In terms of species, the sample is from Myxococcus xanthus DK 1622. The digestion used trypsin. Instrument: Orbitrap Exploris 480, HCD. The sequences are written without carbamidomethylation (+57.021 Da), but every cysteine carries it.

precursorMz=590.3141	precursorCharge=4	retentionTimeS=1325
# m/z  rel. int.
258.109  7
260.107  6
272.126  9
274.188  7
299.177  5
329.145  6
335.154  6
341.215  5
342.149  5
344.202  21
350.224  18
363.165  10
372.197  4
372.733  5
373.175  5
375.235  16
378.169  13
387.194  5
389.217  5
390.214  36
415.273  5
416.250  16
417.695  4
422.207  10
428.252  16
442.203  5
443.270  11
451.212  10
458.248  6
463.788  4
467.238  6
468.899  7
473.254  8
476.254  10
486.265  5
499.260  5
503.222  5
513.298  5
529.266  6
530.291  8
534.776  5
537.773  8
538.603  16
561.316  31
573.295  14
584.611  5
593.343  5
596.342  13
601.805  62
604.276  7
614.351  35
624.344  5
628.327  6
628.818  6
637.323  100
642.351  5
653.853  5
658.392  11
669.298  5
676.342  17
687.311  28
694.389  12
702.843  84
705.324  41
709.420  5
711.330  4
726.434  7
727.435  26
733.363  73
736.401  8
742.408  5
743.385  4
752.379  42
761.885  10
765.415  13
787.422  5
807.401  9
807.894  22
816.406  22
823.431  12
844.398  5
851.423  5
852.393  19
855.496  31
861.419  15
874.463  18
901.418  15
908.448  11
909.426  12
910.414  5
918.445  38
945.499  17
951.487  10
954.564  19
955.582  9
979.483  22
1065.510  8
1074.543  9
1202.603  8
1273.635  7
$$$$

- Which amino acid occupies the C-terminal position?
  Lysine [K].

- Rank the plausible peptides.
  {"LKVGDTIQVMAGAEASEKNPATK": "99%"}

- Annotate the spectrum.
  * 637.323 = y13 2+
* 702.843 = y14 2+
* 601.805 = y12 2+
* 752.379 = y15 2+
* 614.351 = b6
* 855.496 = b8
* 727.435 = b7
* 816.406 = y16 2+
* 807.894 = y16-NH3 2+
* 954.564 = b9
* 874.463 = y8
* 945.499 = y9
* 416.250 = y4
* 428.252 = b8 2+
* 573.295 = y11 2+
* 596.342 = b6-H2O
* 658.392 = y6
* 1074.543 = y10
* 807.401 = y16-H2O 2+
* 272.126 = int VGD
* 530.291 = y5
* 1202.603 = y12
* 473.254 = y9 2+
* 537.773 = y10 2+
* 258.109 = int GAE
* 468.899 = y14 3+
* 1273.635 = y13
* 329.145 = int AGAE
* 529.266 = y10-NH3 2+
* 260.107 = int MAG
* 709.420 = b7-H2O
* 787.422 = y7
* 513.298 = b5
Likely also present: KQMDTTFGQGDWTVR, charge 3, m/z 590.61; its peaks: y2 274.188, y3 375.235, y4 561.316, b5 604.276, y5 676.342, b6 705.324, y6 733.363, b7 852.393, y7 861.419, y8 918.445, y9 1065.510